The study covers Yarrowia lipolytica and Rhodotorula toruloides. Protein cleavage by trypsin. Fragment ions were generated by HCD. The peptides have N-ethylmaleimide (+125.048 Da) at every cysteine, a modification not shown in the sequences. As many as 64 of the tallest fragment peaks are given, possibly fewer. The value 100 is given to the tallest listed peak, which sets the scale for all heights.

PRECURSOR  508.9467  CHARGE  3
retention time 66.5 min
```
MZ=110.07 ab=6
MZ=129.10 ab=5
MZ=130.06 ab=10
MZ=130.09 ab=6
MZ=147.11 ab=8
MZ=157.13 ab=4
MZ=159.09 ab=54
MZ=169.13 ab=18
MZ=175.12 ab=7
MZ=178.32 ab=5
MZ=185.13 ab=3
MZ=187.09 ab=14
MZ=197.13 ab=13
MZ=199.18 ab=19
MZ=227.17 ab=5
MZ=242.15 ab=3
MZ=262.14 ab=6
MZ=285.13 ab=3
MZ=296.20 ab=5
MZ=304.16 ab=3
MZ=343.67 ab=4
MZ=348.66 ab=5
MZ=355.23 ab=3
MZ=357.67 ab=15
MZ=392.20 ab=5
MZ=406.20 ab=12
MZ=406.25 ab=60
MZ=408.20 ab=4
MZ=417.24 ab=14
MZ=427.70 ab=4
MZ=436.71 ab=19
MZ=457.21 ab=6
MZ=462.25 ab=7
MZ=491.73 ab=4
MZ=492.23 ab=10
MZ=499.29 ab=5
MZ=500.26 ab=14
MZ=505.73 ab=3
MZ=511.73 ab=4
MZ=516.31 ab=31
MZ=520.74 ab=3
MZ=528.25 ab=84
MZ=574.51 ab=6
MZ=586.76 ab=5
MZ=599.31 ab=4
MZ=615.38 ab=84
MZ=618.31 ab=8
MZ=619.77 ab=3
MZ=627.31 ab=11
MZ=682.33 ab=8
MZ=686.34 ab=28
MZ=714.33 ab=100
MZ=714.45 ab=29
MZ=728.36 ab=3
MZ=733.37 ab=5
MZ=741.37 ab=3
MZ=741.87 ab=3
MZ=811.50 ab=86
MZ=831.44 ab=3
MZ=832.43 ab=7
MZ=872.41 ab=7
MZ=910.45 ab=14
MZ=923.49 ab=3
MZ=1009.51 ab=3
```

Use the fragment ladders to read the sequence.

Given a precursor m/z of 508.9467 and a charge of 3+, the neutral mass equals 1523.818 Da.

The y series goes from the C-terminus, and its starting value is water plus a proton (19.018):
y1 175.12: +156.10 = R
y2 304.16: +129.04 = E
y3 417.24: +113.08 = L/I
y4 516.31: +99.07 = V
y5 615.38: +99.07 = V
y6 714.45: +99.07 = V
y7 811.50: +97.05 = P
Mass difference, last y ion to MH+: 713.33 = an unassigned stretch

The b ladder begins at 1.007 (a proton) and is read from the N-terminus:
b(n) 457.21: +456.20 = an unassigned stretch
b(n) 528.25: +71.04 = A
b(n) 714.33: +186.08 = W
b(n) 910.45: +196.12 = maybe P + V; order not shown

So far the sequence reads [456.20]AWPVVVLER, with masses in place of the unread parts. L = Leu or Ile.

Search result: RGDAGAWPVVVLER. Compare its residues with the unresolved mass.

RGDAG weighs 456.208, for the gap of 456.20.
Peptide mass: 1523.821 Da (calculated).

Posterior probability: 0.99
Labelled peaks: Imm-W 159.09; internal PV-CO 169.13; y(1) 175.12; internal PV 197.13; internal PVV 296.20; y(2) 304.16; b(7)-H2O²⁺ 348.66; b(7)²⁺ 357.67; b(8)²⁺ 406.20; y(7)²⁺ 406.25; y(3) 417.24; b(5) 457.21; y(8)²⁺ 499.29; a(6) 500.26; y(4) 516.31; b(6) 528.25; y(5) 615.38; a(7) 686.34; b(7) 714.33; y(6) 714.45; y(7) 811.50; b(9) 910.45